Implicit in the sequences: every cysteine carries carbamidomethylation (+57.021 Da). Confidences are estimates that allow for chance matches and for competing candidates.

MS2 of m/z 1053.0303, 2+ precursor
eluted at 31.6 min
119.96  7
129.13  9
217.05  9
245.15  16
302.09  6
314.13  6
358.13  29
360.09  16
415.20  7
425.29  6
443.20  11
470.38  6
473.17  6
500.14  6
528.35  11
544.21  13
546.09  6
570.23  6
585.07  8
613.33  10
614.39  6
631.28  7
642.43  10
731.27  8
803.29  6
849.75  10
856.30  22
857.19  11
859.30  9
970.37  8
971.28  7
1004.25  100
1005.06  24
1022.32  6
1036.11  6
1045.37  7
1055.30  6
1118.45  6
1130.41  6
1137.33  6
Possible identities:
1) LMLLMGLSEM(+15.99)NPSQALANR	70%
2) LMLLM(+15.99)GLSEMNPSQALANR	20%
Too few site-determining ions to place the modification firmly.
Protein: Integrator complex subunit 2 (IntS2, Q9VX31) | Position in protein: 230-248 | Protein's organism: Drosophila melanogaster | Measured neutral mass: 2104.046 Da
Peak annotations for the first candidate:
* 217.05 = a2
* 245.15 = b2
* 358.13 = b3
* 360.09 = y3
* 443.20 = a4
* 473.17 = y4
* 544.21 = y5
* 631.28 = a6
* 856.30 = y8
* 857.19 = y8 M+1
* 859.30 = b8
* 970.37 = y9
* 1118.45 = b10-NH3

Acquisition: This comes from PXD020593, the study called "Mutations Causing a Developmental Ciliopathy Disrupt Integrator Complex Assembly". Organisms in this study: Drosophila melanogaster and Homo sapiens. The protease here was trypsin. Run on Orbitrap Fusion. The fragment scans are low resolution (about ±0.5 m/z).